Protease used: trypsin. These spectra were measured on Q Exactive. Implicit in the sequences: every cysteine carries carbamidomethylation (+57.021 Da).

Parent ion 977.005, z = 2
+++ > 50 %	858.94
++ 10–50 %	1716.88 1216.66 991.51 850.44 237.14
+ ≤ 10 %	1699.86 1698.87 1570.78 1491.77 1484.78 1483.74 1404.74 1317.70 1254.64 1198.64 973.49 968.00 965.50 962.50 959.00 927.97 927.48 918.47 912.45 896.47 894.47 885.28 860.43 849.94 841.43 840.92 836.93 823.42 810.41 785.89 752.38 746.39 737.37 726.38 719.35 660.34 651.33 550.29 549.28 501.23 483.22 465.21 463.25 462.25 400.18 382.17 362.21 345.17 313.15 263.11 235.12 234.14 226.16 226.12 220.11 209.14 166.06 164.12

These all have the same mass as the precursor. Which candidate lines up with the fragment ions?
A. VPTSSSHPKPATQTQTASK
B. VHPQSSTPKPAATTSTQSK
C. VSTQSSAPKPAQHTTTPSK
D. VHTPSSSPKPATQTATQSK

Chosen: B (VHPQSSTPKPAATTSTQSK). b and y ion matches: 3 for A, 23 for B, 4 for C and 8 for D.

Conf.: very strong, 99%
Fragment matches:
209.14  a2
226.12  internal-PQ
226.16  internal-PK
234.14  y2
235.12  internal-HP
237.14  b2
313.15  internal-PQS
345.17  y3-NH3
362.21  y3
400.18  internal-PQSS
462.25  b4
463.25  y4
501.23  internal-PQSST
549.28  b5
550.29  y5
651.33  y6
719.35  b7-H2O
737.37  b7
746.39  y15++
752.38  y7
810.41  y16++
823.42  y8
849.94  y17-H2O++
850.44  y17-NH3++
858.94  y17++
860.43  b17++
918.47  y18-H2O++
927.48  y18++
962.50  b9
968.00  p-H2O++
973.49  y10-H2O
991.51  y10
1198.64  y12-H2O
1216.66  y12
1317.70  y13
1404.74  y14
1491.77  y15
1698.87  y17-H2O
1699.86  y17-NH3
1716.88  y17